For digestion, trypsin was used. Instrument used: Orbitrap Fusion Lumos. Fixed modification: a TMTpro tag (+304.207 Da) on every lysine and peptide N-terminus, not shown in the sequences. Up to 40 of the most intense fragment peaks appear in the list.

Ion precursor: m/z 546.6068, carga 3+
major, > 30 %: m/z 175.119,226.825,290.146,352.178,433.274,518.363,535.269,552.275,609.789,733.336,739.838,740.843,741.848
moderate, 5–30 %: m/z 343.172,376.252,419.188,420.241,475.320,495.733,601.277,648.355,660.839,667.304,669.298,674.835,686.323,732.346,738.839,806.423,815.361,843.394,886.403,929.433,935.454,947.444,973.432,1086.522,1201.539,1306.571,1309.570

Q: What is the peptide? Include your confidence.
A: DDLSAEQREDR, almost certain

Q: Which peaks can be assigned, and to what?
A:
m/z 175.119: y1
m/z 290.146: y2
m/z 343.172: y5-H2O++
m/z 352.178: y5++
m/z 419.188: y3
m/z 420.241: b1
m/z 495.733: y8++
m/z 535.269: b2
m/z 552.275: y9++
m/z 601.277: y10-NH3++
m/z 609.789: y10++
m/z 648.355: b3
m/z 674.835: b9++
m/z 686.323: y5-NH3
m/z 732.346: b10++
m/z 806.423: b5
m/z 815.361: y6-NH3
m/z 886.403: y7-NH3
m/z 973.432: y8-NH3
m/z 1086.522: y9-NH3
m/z 1201.539: y10-NH3